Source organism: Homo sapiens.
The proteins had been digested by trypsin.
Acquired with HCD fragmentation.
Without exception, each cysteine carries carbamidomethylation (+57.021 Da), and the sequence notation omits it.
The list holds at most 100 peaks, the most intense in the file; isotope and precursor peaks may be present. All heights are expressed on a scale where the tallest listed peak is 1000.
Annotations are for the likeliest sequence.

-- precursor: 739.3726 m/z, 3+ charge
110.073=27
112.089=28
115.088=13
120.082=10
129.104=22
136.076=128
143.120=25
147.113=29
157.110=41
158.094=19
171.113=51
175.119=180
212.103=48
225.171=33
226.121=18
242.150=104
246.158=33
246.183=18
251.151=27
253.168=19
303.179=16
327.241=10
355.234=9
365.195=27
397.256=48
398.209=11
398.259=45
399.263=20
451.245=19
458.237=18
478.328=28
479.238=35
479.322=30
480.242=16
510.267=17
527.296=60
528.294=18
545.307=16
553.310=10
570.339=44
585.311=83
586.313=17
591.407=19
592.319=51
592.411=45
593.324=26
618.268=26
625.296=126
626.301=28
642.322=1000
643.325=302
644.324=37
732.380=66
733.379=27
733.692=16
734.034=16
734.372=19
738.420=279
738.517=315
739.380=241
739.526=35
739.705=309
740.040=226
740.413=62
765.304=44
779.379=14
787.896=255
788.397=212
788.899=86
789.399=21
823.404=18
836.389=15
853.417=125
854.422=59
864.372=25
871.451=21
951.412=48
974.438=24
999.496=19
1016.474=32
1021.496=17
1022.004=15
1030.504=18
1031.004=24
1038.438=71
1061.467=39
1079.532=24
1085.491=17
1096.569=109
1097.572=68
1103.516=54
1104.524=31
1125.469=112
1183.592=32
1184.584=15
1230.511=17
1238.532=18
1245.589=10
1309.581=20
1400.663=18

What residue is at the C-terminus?
R = arginine.

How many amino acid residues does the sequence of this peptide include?
Residue count: 18.

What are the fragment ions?
175.119 = y1+; 303.179 = y2+; 585.311 = y5+; 732.380 = y6+; 787.896 = y13++; 1030.504 = y17++; 527.296 = b4+; 642.322 = b5+; 853.417 = b7+; 1016.474 = b8+; 1103.516 = b9+; 1021.496 = b17++; 157.110 = y1-H2O+; 158.094 = y1-NH3+; 871.451 = y7-NH3+; 1096.569 = y9-NH3+; 1183.592 = y10-NH3+; 779.379 = y13-NH3++; 253.168 = b2-NH3+; 510.267 = b4-NH3+; 625.296 = b5-NH3+; 836.389 = b7-NH3+; 733.692 = precursor-NH3+++; 212.103 = int(PN); 226.121 = int(PQ); 242.150 = int(LQ); 120.082 = imm F; 136.076 = imm Y; 528.294 = b4+ iso1; 586.313 = y5+ iso1; 626.301 = b5-NH3+ iso1; 643.325 = b5+ iso1; 644.324 = b5+ iso2; 733.379 = y6+ iso1; 788.397 = y13++ iso1; 788.899 = y13++ iso2; 789.399 = y13++ iso3; 854.422 = b7+ iso1; 1022.004 = b17++ iso1; 1031.004 = y17++ iso1; 1097.572 = y9-NH3+ iso1; 1104.524 = b9+ iso1

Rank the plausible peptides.
RLQEDPNYSPQRFPNAQR (confidence 99%)

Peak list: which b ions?
b4, b5, b7, b8, b9 and b17.